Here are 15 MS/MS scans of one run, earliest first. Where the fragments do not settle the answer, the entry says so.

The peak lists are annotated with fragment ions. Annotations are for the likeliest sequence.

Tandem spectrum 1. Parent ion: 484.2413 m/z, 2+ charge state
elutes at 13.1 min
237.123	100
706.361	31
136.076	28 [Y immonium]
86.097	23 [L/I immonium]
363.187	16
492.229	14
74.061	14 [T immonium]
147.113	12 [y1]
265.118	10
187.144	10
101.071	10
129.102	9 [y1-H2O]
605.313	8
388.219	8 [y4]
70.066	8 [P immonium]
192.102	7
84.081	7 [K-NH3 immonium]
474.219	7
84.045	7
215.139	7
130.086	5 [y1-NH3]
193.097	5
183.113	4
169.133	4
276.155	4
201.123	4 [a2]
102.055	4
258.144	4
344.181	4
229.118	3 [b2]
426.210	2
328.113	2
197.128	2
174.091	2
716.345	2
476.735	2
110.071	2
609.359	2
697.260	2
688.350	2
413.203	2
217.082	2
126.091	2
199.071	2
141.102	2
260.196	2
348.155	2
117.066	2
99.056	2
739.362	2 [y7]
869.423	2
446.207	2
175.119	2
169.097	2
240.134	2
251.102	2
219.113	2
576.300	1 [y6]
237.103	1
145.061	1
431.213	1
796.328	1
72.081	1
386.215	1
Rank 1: LDYSTPGSK (prob. 98%)

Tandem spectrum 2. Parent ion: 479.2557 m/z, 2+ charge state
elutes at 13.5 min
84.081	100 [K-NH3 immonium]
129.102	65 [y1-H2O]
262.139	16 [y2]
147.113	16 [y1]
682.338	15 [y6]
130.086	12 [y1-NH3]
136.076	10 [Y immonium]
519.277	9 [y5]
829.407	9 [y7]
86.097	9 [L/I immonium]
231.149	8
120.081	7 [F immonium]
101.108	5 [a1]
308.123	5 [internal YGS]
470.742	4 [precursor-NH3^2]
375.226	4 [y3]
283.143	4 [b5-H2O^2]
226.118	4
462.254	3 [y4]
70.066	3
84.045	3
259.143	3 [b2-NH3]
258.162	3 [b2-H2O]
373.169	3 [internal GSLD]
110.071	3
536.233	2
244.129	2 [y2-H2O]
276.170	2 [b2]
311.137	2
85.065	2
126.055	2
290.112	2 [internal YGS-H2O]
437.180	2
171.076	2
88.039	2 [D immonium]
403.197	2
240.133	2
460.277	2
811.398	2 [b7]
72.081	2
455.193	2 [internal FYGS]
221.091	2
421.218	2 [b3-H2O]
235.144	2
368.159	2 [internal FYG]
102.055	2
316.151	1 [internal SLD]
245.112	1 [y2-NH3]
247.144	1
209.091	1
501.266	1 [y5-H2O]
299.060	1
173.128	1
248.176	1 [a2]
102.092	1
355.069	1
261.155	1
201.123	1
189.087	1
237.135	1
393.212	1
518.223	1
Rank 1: KFYGSLDK (prob. 99%)

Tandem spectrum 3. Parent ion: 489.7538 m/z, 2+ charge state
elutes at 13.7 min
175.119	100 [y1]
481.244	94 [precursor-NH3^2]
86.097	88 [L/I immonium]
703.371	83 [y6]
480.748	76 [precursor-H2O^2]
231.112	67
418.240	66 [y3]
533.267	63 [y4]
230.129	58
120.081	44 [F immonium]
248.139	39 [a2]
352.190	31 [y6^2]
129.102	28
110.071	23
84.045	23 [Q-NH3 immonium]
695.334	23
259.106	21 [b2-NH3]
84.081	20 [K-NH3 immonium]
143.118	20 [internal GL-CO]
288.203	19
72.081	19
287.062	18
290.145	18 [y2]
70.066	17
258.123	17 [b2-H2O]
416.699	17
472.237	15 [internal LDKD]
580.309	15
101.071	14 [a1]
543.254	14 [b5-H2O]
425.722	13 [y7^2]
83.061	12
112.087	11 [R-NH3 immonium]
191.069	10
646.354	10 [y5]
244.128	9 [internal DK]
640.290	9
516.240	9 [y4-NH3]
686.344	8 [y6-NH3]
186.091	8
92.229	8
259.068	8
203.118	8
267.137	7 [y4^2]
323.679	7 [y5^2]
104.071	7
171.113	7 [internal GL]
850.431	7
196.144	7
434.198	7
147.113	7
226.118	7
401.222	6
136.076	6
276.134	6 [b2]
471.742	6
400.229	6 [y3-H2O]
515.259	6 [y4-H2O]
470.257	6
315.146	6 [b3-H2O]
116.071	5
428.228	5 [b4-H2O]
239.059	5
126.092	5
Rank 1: QFGLDKDR (prob. 99%)

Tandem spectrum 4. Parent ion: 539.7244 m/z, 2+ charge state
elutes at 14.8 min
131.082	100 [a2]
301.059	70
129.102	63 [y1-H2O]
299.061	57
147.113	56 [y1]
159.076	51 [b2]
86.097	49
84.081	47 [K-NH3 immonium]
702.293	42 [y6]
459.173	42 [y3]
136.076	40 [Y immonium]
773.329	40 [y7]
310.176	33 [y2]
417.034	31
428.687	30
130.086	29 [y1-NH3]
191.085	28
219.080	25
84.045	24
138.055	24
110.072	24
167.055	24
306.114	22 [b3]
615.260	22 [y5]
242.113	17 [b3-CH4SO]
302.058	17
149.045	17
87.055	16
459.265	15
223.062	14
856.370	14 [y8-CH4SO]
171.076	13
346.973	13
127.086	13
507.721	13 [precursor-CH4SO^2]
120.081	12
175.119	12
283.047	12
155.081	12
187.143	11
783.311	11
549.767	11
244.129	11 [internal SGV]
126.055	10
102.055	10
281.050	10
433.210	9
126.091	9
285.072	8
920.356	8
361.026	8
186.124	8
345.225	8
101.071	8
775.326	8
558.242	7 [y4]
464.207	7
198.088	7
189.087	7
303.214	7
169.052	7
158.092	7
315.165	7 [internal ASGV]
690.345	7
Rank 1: SAM[+15.9949]ASGVC[+45.9877]YK (prob. 90%)

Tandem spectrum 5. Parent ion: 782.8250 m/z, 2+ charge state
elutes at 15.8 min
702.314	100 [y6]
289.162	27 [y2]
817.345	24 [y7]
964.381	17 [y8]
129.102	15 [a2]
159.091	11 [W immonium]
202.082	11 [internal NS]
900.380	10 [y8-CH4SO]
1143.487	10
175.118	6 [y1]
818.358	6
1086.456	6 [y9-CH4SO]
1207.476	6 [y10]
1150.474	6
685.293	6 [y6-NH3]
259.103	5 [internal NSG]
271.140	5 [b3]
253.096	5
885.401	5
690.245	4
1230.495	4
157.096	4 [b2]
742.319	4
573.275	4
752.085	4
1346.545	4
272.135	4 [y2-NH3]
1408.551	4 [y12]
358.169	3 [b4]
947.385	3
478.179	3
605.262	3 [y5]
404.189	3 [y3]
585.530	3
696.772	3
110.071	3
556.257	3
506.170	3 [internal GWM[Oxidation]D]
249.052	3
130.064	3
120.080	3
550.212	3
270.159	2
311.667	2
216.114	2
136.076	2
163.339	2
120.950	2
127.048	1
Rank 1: GVNSGWM[Oxidation]DPSNDNR (prob. 99%)

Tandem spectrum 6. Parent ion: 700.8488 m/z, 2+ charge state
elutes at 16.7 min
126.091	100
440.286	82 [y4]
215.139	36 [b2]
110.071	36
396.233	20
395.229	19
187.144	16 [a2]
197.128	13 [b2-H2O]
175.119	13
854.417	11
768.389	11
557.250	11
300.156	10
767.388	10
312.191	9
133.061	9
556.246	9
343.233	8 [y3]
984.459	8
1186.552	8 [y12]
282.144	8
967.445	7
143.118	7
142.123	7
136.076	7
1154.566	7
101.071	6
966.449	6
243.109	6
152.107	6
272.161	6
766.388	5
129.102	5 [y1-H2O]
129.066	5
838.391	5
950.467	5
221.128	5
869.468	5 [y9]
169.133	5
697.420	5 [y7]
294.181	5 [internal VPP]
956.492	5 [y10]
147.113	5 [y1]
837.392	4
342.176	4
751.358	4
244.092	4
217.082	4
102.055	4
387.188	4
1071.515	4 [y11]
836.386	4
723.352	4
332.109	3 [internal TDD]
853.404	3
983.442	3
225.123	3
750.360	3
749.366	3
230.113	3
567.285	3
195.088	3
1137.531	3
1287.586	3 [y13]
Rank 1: LTDDSGDTGVPPVK (prob. 99%)

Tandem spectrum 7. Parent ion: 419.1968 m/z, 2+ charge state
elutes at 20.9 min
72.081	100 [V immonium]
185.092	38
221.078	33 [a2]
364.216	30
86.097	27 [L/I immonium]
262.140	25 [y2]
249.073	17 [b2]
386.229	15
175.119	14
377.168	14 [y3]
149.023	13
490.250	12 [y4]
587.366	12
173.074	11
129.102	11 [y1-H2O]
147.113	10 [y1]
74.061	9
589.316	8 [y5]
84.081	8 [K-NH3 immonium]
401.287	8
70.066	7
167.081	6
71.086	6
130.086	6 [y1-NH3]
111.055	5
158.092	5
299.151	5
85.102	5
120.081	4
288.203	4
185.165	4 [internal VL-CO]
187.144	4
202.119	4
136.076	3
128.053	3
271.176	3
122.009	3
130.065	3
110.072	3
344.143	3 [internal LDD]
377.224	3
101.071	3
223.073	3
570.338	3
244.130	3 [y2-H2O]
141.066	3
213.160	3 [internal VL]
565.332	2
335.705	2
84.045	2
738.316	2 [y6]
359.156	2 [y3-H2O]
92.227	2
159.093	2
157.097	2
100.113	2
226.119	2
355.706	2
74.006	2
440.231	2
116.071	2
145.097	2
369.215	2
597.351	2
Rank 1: VC[+45.9877]VLDDK (prob. 90%)

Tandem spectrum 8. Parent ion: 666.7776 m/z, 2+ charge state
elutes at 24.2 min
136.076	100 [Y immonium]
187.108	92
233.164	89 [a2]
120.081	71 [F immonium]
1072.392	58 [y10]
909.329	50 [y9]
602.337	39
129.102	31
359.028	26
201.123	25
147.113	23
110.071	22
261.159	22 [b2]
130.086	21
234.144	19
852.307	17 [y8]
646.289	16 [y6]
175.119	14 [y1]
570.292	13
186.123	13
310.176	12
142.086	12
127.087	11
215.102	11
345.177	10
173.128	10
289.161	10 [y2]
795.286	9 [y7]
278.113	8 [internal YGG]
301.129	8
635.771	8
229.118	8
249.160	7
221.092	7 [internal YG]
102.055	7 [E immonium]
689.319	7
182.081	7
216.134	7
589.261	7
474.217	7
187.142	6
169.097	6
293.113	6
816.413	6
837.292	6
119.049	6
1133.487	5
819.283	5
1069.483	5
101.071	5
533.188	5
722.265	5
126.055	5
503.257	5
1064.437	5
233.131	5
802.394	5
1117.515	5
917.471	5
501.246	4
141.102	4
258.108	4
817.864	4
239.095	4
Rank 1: FIYGGC[+45.9877]GGNENR (prob. 90%)

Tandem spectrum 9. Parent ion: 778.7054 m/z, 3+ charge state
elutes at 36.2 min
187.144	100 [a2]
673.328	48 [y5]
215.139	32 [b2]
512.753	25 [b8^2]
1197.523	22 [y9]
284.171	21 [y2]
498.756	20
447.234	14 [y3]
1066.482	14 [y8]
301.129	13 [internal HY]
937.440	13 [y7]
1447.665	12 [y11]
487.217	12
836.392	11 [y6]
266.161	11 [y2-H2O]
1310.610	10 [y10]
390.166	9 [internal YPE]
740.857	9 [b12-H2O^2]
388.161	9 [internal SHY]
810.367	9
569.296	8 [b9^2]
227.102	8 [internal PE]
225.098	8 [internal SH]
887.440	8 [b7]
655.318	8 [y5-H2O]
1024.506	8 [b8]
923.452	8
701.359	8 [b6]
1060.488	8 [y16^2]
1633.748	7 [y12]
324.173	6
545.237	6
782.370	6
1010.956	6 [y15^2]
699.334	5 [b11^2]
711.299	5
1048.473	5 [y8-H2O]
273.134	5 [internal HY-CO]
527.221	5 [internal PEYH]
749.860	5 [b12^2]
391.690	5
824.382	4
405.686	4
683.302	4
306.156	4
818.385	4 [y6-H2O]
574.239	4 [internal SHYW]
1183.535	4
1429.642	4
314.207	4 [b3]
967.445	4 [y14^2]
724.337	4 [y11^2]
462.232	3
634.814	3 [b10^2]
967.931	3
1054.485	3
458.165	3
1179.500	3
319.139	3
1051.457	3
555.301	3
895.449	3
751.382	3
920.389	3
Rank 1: TIVSHYWHLMETYPEYHK (prob. 99%)

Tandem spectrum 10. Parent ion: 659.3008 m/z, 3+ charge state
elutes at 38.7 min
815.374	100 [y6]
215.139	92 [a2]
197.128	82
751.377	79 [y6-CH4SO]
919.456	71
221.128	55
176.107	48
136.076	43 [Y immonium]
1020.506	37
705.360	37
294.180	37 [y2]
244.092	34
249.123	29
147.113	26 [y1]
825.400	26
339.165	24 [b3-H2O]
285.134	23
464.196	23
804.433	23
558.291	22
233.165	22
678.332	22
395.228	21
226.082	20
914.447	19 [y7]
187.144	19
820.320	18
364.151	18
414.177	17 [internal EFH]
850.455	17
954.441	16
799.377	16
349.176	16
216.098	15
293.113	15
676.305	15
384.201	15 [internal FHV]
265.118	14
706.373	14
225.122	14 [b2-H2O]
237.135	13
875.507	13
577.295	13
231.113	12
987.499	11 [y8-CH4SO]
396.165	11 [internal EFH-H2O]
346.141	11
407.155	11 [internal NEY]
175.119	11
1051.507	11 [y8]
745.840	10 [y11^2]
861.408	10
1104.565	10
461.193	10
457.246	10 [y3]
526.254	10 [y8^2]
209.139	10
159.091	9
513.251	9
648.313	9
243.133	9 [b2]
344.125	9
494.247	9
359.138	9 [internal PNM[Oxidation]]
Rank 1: EINEYEFHVPNM[Oxidation]YFK (prob. 99%)

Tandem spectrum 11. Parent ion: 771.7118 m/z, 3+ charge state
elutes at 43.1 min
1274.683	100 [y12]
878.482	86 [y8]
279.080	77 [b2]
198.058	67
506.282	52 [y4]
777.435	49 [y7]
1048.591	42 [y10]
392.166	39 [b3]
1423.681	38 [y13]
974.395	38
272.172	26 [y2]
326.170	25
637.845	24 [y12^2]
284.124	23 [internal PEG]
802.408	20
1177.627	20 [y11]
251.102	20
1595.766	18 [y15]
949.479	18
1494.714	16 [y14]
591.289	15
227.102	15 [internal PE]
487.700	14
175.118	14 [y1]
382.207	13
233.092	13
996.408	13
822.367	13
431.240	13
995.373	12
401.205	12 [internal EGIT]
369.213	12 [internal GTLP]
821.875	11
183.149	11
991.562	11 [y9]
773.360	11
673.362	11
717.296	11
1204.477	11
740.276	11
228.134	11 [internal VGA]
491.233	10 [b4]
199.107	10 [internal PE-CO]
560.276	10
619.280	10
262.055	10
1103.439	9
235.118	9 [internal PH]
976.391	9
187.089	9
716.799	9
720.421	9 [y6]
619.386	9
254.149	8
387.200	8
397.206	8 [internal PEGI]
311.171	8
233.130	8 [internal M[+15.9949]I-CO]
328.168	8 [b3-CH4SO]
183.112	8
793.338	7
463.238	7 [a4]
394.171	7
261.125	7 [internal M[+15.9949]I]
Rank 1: MM[+15.9949]IVGAVTAC[+45.9877]PEGITGTLPHPR (prob. 65%); or M[+15.9949]MIVGAVTAC[+45.9877]PEGITGTLPHPR (prob. 25%)
These differ only in where the modification sits.

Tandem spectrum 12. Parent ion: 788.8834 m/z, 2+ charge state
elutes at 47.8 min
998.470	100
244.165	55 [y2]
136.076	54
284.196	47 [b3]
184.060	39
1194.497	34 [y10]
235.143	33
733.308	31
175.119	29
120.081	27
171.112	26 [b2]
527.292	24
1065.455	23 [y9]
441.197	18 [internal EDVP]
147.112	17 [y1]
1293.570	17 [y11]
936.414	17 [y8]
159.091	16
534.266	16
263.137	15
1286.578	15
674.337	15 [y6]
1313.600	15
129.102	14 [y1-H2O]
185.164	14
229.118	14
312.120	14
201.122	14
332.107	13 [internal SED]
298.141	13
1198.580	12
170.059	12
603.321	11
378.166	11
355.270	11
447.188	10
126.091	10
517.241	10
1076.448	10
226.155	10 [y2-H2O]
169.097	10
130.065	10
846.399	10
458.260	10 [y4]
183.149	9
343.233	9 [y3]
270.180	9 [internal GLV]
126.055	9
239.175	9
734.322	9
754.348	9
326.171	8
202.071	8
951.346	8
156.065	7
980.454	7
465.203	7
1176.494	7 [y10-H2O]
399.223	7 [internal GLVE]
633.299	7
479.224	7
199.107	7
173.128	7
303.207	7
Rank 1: LGLVEEC[+45.9877]LSEDVPK (prob. 90%)
Likely co-fragmented peptide: YVDSLPFGYPFDR (2+), giving 175.119 y1, 263.137 b2, 378.166 b3, 534.266 y4, 754.348 y6, 998.470 y8, 1198.580 y10

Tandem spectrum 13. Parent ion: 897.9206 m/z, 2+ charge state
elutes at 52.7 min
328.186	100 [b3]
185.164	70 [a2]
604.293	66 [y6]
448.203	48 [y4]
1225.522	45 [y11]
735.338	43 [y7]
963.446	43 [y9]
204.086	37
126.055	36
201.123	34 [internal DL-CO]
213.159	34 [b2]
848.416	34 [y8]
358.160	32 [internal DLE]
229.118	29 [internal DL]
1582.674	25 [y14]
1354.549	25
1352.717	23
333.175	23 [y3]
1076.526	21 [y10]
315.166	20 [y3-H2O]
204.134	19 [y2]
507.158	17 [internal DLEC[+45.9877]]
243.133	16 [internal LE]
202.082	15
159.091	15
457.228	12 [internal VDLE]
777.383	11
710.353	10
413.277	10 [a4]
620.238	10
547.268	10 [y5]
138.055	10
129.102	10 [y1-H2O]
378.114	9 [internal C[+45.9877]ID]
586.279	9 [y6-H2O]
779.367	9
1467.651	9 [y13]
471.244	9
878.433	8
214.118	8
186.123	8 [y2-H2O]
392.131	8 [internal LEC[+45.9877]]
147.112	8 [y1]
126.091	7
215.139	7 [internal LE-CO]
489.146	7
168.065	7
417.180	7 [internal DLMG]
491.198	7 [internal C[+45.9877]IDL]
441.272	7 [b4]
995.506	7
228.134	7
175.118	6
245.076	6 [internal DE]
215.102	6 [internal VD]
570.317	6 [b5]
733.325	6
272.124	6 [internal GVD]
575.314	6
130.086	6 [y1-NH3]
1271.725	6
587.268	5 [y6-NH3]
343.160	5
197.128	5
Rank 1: LVDLEC[+45.9877]IDLMGVDEGK (prob. 90%)

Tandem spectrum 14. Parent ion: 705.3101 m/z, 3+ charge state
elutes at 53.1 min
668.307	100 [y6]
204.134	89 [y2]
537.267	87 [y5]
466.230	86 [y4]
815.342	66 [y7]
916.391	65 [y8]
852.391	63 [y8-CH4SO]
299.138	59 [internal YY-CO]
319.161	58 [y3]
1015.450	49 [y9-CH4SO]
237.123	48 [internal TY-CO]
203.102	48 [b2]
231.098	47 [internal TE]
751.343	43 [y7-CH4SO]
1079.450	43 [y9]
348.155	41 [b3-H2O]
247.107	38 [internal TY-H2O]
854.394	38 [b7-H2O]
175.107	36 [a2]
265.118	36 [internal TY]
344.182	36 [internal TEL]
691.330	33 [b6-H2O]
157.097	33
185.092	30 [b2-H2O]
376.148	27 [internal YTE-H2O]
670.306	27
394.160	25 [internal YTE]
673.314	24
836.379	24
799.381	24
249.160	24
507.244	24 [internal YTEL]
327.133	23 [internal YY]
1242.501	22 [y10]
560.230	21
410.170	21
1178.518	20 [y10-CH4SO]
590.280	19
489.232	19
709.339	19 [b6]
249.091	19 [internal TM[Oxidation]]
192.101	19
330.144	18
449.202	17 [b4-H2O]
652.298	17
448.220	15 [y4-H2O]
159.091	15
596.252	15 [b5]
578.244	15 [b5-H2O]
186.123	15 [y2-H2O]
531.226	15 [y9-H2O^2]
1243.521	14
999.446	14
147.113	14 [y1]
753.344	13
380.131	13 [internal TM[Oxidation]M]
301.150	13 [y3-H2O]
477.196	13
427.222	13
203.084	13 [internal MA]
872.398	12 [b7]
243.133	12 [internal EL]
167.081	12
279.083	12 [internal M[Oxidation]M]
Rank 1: TTYTELYYYTM[Oxidation]MAFDGK (prob. 98%)

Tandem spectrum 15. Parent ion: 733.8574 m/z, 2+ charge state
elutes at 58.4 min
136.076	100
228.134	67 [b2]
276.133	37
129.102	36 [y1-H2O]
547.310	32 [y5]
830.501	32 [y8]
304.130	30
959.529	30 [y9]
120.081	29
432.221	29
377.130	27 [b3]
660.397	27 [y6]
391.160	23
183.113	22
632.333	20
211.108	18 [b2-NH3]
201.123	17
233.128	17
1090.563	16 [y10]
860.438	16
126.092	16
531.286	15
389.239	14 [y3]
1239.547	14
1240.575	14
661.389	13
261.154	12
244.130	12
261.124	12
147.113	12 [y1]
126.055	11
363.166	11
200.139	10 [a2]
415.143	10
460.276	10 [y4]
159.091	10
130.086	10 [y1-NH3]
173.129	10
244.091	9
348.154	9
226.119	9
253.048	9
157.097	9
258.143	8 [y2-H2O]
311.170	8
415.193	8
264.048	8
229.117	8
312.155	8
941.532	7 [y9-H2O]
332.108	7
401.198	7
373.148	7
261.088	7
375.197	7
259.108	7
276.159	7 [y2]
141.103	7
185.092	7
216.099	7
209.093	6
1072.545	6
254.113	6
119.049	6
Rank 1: LNC[+45.9877]MEGILSALEK (prob. 90%)

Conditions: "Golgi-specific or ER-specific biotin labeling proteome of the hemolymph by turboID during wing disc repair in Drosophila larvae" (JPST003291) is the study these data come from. Taxonomy: Drosophila melanogaster. Sample details: material: larval hemolymph; genotype: fat body Mgat2-V5-TurboID (Golgi-targeted); treatment: wing disc ablation. Peptides were generated by digestion with trypsin. The instrument in this experiment was Q Exactive; ions were fragmented by HCD.